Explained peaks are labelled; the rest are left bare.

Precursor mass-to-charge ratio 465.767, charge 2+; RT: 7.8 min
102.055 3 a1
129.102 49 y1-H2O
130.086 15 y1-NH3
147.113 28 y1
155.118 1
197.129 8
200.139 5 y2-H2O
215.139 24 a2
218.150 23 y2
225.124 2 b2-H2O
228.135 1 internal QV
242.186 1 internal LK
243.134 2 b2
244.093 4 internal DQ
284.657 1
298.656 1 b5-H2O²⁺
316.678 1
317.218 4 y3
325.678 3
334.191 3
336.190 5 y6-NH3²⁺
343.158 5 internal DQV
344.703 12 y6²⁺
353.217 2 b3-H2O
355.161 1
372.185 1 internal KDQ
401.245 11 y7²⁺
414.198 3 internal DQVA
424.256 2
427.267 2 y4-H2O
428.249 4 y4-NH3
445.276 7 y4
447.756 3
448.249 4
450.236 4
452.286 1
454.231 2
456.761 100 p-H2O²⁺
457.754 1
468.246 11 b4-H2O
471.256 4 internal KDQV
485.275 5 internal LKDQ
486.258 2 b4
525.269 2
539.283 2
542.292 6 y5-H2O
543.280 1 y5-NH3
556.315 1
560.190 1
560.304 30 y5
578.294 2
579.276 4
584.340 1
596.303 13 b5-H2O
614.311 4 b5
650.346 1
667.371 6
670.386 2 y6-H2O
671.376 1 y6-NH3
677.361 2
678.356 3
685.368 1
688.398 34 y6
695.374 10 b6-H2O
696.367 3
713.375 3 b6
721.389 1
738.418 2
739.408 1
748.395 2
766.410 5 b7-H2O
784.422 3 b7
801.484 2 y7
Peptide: ELKDQVAK
Reliability: 0.99
Modifications: none
Formula: C40H71N11O14
Bond coverage: 7 of 7
Source protein: Histone family protein DNA-binding protein (Amuc_0281, B2UMR7)
Location: 89-96
Protein's organism: Akkermansia muciniphila
Measured neutral mass: 929.519 Da
Order taken from the database: none

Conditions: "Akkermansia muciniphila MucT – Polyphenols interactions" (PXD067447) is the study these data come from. In terms of species, the sample is from Akkermansia muciniphila ATCC BAA-835. The sample: strain: MucT (ATCC BAA-835); material: cells; medium: basal medium; treatment: vehicle control; time: 12 h. The peptides come from proteins digested with trypsin. The fragmentation method was HCD, and the measurements were made on Orbitrap Exploris 480.